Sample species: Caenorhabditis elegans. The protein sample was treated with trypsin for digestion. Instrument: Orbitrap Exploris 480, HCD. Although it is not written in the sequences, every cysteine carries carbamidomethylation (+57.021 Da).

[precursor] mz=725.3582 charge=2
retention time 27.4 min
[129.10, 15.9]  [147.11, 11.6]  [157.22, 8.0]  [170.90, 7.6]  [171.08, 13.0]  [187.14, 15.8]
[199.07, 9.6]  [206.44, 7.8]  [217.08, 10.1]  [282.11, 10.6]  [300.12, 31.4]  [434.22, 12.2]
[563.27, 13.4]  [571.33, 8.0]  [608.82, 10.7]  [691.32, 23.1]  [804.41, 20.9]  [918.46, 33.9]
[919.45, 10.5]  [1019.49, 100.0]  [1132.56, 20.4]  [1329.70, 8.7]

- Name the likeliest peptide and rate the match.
  ESTITNLQEATDK
Chance of being right: 99%
Not ruled out: none

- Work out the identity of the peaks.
  147.11: y1 +K, 434.22: y4 +ATD, 563.27: y5 +E, 691.32: y6 +Q, 804.41: y7 +L, 918.46: y8 +N, 1019.49: y9 +T, 1132.56: y10 +I, 217.08: b2 +ES, 129.10: y1-H2O, 608.82: y11-NH3²⁺, 199.07: b2-H2O, 300.12: b3-H2O

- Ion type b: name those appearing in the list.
  b2.

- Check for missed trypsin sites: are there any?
  None present.